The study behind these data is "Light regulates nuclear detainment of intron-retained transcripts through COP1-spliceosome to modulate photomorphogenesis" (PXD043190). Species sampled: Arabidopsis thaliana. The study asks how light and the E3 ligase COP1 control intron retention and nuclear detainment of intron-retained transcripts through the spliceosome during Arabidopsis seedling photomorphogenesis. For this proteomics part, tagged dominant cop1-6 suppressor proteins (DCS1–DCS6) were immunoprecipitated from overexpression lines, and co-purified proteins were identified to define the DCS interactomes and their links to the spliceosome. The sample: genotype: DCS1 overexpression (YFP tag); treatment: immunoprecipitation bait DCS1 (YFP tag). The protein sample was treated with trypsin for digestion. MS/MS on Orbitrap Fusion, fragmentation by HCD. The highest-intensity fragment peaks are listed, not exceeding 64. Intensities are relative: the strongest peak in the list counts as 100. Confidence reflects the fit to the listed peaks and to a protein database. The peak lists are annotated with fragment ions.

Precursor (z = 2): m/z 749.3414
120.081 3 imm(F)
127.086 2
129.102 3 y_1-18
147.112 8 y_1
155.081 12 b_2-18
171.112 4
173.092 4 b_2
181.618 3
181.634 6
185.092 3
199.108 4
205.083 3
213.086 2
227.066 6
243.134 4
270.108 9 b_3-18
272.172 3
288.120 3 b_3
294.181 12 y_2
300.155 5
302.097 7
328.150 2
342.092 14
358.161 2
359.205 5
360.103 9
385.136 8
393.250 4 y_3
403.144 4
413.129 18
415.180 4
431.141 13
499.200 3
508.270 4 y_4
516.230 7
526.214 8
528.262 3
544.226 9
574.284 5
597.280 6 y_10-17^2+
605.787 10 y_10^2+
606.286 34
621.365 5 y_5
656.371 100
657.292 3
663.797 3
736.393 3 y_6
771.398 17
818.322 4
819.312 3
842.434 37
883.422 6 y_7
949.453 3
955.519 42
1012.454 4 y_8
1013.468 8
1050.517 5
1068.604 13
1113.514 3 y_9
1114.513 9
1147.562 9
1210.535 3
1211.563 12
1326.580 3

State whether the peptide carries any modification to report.
Affirmative: oxidation on M7.

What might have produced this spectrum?
ATDPTEM[Oxidation]DLDVFK
Assignment confidence: very strong, 99%

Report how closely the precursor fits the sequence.
The m/z should be 749.3425 in theory, so the error is -1.5 ppm.

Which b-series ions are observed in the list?
b2 and b3.

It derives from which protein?
Actin-depolymerizing factor 3 (ADF3, Q9ZSK4), residues 123 to 135; number of other genes with the same peptide: 1.